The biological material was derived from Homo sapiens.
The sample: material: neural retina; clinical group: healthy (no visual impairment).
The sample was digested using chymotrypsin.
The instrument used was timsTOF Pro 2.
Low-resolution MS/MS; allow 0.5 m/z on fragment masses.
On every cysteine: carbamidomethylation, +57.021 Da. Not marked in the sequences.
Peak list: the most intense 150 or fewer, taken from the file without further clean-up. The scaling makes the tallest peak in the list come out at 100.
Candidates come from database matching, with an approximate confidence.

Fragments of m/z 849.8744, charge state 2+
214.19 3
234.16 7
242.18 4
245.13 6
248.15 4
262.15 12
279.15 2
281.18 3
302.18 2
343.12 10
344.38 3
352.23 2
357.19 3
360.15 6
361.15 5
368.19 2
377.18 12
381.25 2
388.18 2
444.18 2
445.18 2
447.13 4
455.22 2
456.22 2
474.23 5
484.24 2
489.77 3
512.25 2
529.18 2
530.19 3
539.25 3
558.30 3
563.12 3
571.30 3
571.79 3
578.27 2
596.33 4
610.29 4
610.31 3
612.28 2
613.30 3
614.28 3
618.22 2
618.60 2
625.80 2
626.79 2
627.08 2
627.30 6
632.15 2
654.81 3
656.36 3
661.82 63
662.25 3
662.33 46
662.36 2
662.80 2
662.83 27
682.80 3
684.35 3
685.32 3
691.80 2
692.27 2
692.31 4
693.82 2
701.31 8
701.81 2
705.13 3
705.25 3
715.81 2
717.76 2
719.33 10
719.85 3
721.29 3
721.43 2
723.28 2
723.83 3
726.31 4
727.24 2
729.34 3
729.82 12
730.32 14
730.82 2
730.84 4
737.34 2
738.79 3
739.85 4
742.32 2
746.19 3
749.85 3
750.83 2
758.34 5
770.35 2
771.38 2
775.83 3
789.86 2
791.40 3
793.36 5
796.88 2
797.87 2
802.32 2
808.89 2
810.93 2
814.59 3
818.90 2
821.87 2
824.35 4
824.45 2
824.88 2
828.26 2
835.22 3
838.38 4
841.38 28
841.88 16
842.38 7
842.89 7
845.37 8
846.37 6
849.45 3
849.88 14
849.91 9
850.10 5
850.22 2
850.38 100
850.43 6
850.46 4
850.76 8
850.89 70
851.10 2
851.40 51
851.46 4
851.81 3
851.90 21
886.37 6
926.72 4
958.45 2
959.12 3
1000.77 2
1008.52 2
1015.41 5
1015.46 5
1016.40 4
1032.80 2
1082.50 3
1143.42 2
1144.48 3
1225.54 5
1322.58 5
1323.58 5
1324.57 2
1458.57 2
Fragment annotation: 610.29 is y4, 886.37 is y6, 1015.46 is y7, 1225.54 is y9, 1322.58 is y10, 661.82 is y10(2+), 719.33 is y11(2+), 262.15 is b2, 377.18 is b3, 474.23 is b4, 571.30 is b5, 684.35 is b6, 245.13 is b2-17, 360.15 is b3-17, 234.16 is a2, 1016.40 is y7+i, 1323.58 is y10+i
Candidate: NFDPPIEEFHQYY
Estimated confidence: very strong
Modifications: none
Theoretical neutral mass: 1697.7362 Da
Mass error: -1.1 ppm
Bond coverage: 7 of 12
From protein: Prenylcysteine oxidase 1 (PCYOX1, Q9UHG3)
Observed mass: 1697.734 Da
Residues the ladder does not order: N1-F2, E8-F9, H10-Y13